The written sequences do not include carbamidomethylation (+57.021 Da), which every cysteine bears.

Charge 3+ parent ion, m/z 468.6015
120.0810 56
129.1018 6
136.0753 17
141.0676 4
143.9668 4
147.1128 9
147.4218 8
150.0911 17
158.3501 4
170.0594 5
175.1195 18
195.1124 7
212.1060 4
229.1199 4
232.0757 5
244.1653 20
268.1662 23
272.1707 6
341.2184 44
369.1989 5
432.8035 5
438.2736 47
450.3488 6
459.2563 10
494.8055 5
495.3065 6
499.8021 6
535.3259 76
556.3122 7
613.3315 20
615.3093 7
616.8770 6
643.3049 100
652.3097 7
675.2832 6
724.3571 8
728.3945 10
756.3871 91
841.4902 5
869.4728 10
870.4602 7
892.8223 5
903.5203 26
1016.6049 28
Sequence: ERDLEILPPPPK
Chance of being right: 0.99
Modified residues: none | Theoretical neutral mass: 1402.7820 Da | Precursor mass error: +0.5 ppm | Bond coverage: 7 of 11 | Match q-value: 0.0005 | Neutral mass: 1402.783 Da
Peaks accounted for: y1-H2O at 129.10, y1 at 147.11, internal-PP at 195.11, internal-DL at 229.12, y2 at 244.17, y5++ at 268.17, y3 at 341.22, y4 at 438.27, y5 at 535.33, a5 at 615.31, b5 at 643.30, a6 at 728.39, b6 at 756.39, b7 at 869.47

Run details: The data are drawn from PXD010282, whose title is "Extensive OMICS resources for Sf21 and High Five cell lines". Organisms in this study: Spodoptera frugiperda and Trichoplusia ni. Sample conditions: strain: High Five; material: cells; extract: tryptic peptides, high pH reversed-phase prefractionated; method: MaxQuant Andromeda peak list, HCD FTMS. Digest: trypsin. These are deconvoluted peaks, so an ion of higher charge, the precursor included, can appear at its 1+ m/z.